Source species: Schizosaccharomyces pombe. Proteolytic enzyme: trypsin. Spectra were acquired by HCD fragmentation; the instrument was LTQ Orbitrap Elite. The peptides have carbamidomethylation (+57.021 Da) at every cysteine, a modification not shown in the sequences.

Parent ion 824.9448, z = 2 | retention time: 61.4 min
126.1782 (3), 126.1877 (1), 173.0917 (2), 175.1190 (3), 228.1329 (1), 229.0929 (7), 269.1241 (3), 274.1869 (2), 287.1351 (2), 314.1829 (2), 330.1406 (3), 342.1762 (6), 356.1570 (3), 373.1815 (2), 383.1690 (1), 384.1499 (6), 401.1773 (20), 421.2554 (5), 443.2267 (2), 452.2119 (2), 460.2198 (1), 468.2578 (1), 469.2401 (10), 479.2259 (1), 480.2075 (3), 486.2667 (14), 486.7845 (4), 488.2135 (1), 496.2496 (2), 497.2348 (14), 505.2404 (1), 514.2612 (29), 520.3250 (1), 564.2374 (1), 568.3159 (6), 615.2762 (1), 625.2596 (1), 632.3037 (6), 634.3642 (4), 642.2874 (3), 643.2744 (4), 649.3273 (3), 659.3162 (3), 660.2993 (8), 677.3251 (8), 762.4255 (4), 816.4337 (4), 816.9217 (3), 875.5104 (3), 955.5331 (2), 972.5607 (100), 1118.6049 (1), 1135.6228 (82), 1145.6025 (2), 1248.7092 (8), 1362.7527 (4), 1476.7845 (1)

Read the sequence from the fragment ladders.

Charge 2+ and m/z 824.9448 put the neutral mass of the precursor at 1647.875 Da.

Stepping through the y ions from the C-terminus, beginning from water plus a proton (19.018):
y1 175.1190: +156.1012 = R
y2 274.1869: +99.0679 = V
y3 421.2554: +147.0685 = F
y4 520.3250: +99.0696 = V
y5 634.3642: +114.0392 = N
y6 762.4255: +128.0613 = Q
y7 875.5104: +113.0849 = L/I
y8 972.5607: +97.0503 = P
y9 1135.6228: +163.0621 = Y
y10 1248.7092: +113.0864 = L/I
y11 1362.7527: +114.0435 = N
y12 1476.7845: +114.0318 = N
From the last y ion to the whole peptide (MH+): 172.10 = a gap, perhaps A + T

b ions in order from the N-terminus, measured from a proton (1.007):
b2 173.0917: +172.0844 = a gap, perhaps A + T
b3 287.1351: +114.0434 = N
b4 401.1773: +114.0422 = N
b5 514.2612: +113.0839 = L/I
b6 677.3251: +163.0639 = Y

From these steps alone: [172.0844]NNLYPLQNVFVR. L = Leu or Ile.

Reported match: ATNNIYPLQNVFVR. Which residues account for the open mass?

172.0844: AT, 172.085 by calculation
Peptide mass: 1647.873 Da (calculated).

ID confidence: confident, 99%
Peaks accounted for: 175.1190: y1; 274.1869: y2; 421.2554: y3; 520.3250: y4; 634.3642: y5; 762.4255: y6; 875.5104: y7; 972.5607: y8; 486.7845: y8^2; 1135.6228: y9; 568.3159: y9^2; 1248.7092: y10; 1362.7527: y11; 1476.7845: y12; 173.0917: b2; 287.1351: b3; 401.1773: b4; 514.2612: b5; 677.3251: b6; 955.5331: y8-NH3; 1118.6049: y9-NH3; 269.1241: b3-H2O; 383.1690: b4-H2O; 384.1499: b4-NH3; 496.2496: b5-H2O; 497.2348: b5-NH3; 659.3162: b6-H2O; 660.2993: b6-NH3; 373.1815: a4; 486.2667: a5; 649.3273: a6; 816.4337: p-NH3^2; 228.1329: NI internal; 229.0929: NN internal; 330.1406: TNN internal; 342.1762: NNI internal; 443.2267: TNNI internal; 505.2404: NNIY internal